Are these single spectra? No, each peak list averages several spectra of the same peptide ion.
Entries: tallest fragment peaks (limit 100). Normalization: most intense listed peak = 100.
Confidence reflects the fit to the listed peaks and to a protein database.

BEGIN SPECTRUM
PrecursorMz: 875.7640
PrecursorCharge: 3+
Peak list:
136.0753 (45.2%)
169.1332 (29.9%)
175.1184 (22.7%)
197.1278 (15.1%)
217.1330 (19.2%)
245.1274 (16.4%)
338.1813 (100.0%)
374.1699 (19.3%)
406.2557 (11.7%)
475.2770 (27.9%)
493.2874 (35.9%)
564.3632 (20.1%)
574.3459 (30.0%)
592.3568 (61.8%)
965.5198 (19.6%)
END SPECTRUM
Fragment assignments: 338.1813 [y(2)]; 592.3568 [b(3)]; 136.0753 [imm. Y]; 493.2874 [b(2)]; 574.3459 [b(3)-H2O]; 169.1332 [internal VP-CO]; 475.2770 [b(2)-H2O]; 175.1184 [y(1)]; 564.3632 [a(3)]; 965.5198 [b(6)]; 374.1699 [internal PFE]; 217.1330 [internal PF-CO]; 245.1274 [internal PF]; 197.1278 [internal VP]; 406.2557 [b(1)]
Top hit: (+304.21)-TSVPFEPVYSDGNASFVADYR [high, 90%]
Bond coverage: 6 of 20
Residues whose order the peaks leave open: P4-E6, P7-D19

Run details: The sample comes from Arabidopsis thaliana. Fragmentation by HCD.